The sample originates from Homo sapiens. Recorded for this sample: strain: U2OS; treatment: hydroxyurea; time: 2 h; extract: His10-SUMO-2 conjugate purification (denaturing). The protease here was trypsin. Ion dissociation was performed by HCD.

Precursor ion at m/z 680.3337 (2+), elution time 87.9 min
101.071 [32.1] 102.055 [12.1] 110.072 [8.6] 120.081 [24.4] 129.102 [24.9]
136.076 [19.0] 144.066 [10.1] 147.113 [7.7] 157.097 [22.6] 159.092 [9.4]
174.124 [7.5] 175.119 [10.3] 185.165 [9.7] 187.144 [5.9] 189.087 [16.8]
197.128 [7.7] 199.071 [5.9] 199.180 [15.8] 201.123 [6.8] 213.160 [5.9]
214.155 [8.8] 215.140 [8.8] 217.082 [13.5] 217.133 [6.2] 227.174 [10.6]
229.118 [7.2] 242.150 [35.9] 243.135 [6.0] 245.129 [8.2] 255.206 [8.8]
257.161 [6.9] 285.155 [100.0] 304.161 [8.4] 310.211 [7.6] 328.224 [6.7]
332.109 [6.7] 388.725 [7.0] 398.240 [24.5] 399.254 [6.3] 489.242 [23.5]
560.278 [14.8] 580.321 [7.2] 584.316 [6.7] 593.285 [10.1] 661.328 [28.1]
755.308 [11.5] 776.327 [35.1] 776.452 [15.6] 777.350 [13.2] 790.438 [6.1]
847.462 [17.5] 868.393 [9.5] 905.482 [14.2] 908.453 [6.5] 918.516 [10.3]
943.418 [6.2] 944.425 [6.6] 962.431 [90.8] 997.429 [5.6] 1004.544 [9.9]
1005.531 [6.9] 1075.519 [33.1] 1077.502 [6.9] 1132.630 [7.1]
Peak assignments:
| m/z | ion |
|---|---|
| 175.119 | y1+ |
| 304.161 | y2+ |
| 489.242 | y4+ |
| 560.278 | y5+ |
| 661.328 | y6+ |
| 962.431 | y8+ |
| 1075.519 | y9+ |
| 157.097 | b1+ |
| 285.155 | b2+ |
| 398.240 | b3+ |
| 584.316 | b4+ |
| 944.425 | y8-H2O+ |
| 593.285 | y10-H2O++ |
| 129.102 | a1+ |
| 257.161 | a2+ |
| 189.087 | int. DT-CO |
| 199.071 | int. DT-H2O |
| 214.155 | int. QI-CO |
| 217.082 | int. DT |
| 242.150 | int. QI |
| 101.071 | Imm-Q |
| 102.055 | Imm-E |
| 159.092 | Imm-W |
Sequences that fit:
#1 (+43.01)-LQIWDTAGQER [tentative]
#2 (+43.01)-IQLWDTAGQER [doubtful]
#3 (+43.01)-LQLWDTAGQER [doubtful]
#4 (+43.01)-IQIWDTAGQER [doubtful]
The sequence fits with Ile and with Leu.